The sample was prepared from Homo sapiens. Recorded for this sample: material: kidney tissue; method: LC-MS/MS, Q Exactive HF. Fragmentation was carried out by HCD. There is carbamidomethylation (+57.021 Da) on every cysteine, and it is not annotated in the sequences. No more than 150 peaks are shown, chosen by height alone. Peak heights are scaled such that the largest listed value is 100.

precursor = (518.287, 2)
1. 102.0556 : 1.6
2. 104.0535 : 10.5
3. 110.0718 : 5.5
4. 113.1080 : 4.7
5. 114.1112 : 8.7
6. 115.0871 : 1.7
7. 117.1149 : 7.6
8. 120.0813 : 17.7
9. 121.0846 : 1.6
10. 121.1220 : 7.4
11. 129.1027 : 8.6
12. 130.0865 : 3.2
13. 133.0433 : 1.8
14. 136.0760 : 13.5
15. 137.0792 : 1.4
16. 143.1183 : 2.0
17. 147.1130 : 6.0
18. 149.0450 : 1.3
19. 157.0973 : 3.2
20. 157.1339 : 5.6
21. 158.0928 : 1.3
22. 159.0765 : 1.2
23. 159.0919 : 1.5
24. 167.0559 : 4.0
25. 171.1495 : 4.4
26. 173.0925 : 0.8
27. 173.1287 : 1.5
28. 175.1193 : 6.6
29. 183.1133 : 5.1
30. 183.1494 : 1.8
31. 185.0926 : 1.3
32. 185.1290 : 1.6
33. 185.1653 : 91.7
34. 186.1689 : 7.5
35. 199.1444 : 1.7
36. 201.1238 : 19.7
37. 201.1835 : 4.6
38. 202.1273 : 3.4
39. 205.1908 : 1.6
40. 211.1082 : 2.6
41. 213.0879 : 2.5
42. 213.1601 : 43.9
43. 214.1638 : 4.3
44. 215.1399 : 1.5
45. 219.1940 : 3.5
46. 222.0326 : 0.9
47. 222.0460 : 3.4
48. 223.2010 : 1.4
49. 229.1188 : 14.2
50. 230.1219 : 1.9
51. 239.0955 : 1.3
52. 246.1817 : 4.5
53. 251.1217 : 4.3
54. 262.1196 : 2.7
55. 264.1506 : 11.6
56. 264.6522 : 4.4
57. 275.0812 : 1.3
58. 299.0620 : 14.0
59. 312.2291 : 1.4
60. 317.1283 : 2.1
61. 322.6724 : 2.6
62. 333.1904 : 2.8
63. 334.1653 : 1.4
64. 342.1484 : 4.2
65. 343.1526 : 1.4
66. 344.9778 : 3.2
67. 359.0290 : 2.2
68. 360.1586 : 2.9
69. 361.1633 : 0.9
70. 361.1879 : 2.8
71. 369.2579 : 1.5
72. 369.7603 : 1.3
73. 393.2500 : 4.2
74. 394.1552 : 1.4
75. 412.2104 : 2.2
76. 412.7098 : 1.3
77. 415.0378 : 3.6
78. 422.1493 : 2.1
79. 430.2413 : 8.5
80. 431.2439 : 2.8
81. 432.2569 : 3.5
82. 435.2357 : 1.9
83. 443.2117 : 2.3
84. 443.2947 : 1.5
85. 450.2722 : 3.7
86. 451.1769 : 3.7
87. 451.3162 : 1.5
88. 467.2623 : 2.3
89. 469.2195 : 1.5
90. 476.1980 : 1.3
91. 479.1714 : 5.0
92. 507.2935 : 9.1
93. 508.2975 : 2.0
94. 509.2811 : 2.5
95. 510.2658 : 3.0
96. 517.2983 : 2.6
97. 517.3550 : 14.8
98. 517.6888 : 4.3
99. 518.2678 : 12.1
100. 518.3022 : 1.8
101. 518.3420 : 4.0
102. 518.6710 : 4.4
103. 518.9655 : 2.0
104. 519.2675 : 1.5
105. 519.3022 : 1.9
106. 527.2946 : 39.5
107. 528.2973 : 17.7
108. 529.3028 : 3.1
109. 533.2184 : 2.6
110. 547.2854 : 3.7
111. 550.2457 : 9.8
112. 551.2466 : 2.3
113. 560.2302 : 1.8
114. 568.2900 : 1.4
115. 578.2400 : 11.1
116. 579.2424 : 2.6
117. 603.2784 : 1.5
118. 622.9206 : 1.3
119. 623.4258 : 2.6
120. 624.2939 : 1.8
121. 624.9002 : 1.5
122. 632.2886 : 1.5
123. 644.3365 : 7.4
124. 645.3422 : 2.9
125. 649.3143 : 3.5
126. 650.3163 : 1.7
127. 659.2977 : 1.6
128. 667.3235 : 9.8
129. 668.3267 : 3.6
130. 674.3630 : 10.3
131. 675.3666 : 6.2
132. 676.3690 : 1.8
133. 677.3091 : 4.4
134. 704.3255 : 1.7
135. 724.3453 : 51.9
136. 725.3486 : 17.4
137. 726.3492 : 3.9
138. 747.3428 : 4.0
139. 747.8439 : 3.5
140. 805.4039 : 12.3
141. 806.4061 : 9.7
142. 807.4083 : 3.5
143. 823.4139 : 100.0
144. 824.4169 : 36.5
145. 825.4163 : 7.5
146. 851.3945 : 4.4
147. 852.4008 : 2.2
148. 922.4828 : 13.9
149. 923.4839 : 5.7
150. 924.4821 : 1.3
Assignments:
y8 823.4139
a2 185.1653
y7 724.3453
b2 213.1601
y8 isotope 824.4169
immonium F 120.0813
y7 isotope 725.3486
y9 922.4828
y6 667.3235
y5 507.2935
y1-H2O 129.1027
y8 2nd isotope 825.4163
a2 isotope 186.1689
y1 147.1130
y9 isotope 923.4839
y2 246.1817
VV-CO internal 171.1495
b2 isotope 214.1638
y3 393.2500
y7 2nd isotope 726.3492
y4 450.2722
y6 isotope 668.3267
VG internal 157.0973
y1-NH3 130.0865
GGFV internal 361.1879
GGF internal 262.1196
p-H2O++ 509.2811
y8++ 412.2104
CGGF internal 422.1493
VGC internal 317.1283
y5 isotope 508.2975
immonium C(cam) 133.0433
VV internal 199.1444
immonium F isotope 121.0846
y6++ 334.1653
b3 312.2291
b6-H2O 568.2900
GCG internal 275.0812
y9 2nd isotope 924.4821
y8++ isotope 412.7098
Ranked matches:
#1 IVVGCGGFVK, 99%
Molecular formula: C47H78N12O12S
Theoretical neutral mass: 1034.5583 Da
Explained intensity: 50%
Precursor neutral mass: 1034.559 Da
Residues whose order the peaks leave open: none